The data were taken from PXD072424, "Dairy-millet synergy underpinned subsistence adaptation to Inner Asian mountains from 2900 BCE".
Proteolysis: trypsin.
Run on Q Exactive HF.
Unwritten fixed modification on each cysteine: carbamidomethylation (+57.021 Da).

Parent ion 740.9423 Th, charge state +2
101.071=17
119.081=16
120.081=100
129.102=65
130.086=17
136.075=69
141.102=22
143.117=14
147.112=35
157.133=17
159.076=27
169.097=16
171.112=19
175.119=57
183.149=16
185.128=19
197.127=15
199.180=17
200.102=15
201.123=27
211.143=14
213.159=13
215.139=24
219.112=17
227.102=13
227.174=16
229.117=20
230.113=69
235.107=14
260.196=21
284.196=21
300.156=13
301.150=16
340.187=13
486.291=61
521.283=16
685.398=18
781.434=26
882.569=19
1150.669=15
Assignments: 147.112 is y1 +K; 260.196 is y2 +L; 486.291 is y4 +PE; 882.569 is y8; 159.076 is b2 +TG; 230.113 is b3 +A; 301.150 is b4 +A; 129.102 is y1-H2O; 130.086 is y1-NH3; 200.102 is internal GAA; 284.196 is internal VAL; 340.187 is internal LPE; 101.071 is immonium Q
Possible identities:
1. TGAAQAVALVLPELK | 99%
Formula: C67H117N17O20
Calculated monoisotopic mass: 1479.8661 Da
Precursor mass error: +2.7 ppm
Explained intensity: 38%
Cleavages seen: 7 of 14
Measured neutral mass: 1479.870 Da
Residues the ladder does not order: T1-G2, Q5-V7, A8-L11, P12-E13